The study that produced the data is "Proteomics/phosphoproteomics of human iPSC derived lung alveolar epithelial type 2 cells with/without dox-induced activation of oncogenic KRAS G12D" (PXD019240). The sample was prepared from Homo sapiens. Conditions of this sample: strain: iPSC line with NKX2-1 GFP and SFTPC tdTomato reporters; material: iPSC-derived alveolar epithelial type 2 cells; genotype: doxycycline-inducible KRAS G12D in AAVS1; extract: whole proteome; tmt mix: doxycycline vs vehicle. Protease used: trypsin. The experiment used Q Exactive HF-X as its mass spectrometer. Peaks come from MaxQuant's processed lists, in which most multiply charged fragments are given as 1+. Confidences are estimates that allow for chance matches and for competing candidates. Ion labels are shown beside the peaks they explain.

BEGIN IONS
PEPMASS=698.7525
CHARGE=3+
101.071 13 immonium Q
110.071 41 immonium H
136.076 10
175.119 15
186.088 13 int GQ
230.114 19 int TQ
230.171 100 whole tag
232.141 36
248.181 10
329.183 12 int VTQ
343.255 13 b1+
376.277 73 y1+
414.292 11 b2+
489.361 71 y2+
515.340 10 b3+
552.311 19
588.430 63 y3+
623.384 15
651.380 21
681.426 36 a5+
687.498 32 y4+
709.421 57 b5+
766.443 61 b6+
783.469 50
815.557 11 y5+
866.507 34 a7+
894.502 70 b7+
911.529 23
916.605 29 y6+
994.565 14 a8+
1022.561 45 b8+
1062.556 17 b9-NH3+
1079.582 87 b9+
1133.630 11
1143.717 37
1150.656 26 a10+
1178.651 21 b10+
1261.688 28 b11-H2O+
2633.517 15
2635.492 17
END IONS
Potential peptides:
1) [+229.1629]-IATGHGQQGVTQVVLK[+229.1629] (confidence 0.99)
PTMs: a TMT 6/10/11-plex tag on the N-terminus and a TMT 6/10/11-plex tag on K16
Share of listed intensity explained: 78%
Bond coverage: 14 of 15
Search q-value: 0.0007
Residues whose order the peaks leave open: G4-H5